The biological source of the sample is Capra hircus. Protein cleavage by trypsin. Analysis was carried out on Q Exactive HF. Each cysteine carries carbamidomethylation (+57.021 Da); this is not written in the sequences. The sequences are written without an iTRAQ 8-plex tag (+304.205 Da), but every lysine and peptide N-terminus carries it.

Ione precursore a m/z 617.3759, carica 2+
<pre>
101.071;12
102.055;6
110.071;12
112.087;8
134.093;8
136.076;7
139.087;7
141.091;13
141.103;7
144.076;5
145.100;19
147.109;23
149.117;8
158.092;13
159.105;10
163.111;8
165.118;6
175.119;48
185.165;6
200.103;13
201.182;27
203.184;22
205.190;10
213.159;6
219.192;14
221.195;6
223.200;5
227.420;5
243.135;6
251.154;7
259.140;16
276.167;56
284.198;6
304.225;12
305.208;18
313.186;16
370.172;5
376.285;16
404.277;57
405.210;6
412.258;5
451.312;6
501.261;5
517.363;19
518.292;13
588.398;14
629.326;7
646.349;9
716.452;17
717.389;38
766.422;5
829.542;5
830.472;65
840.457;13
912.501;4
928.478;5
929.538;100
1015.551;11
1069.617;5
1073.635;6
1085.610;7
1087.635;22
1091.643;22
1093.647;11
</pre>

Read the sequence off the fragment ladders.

A neutral mass of 1232.737 Da follows from the precursor at m/z 617.3759 with charge 2+.

y series from the C-terminal end, starting value H2O + H+ (19.018):
y1 175.119: +156.101 = R
y2 276.167: +101.048 = T
y3 405.210: +129.043 = E
y4 518.292: +113.082 = L/I
y5 646.349: +128.057 = Q
y6 717.389: +71.040 = A
y7 830.472: +113.083 = L/I
Delta (MH+ - last y): 403.27 = V with the terminal +304.21

b ladder, starting at 1.007 for a proton, read from the N-terminus:
b1 404.277: +403.270 = V with the terminal +304.21
b2 517.363: +113.086 = L/I
b3 588.398: +71.035 = A
b4 716.452: +128.054 = Q
b5 829.542: +113.090 = L/I
Gap from the last b ion to MH+ - H2O: 386.19 = an unread stretch

VIAQLETR matches; calculated mass 1232.740 Da. Caveat: nothing in these steps tells L from I.

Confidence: 99%
Identified fragments: y1 at 175.12 | y2 at 276.17 | y3 at 405.21 | y4 at 518.29 | y5 at 646.35 | y6 at 717.39 | y7 at 830.47 | b1 at 404.28 | b2 at 517.36 | b3 at 588.40 | b4 at 716.45 | b5 at 829.54 | y1-NH3 at 158.09 | y2-NH3 at 259.14 | y4-NH3 at 501.26 | y5-NH3 at 629.33 | a1 at 376.29 | AQ internal at 200.10 | LE internal at 243.14 | IAQ internal at 313.19 | Imm-Q at 101.07 | Imm-E at 102.06 | Imm-R-NH3 at 112.09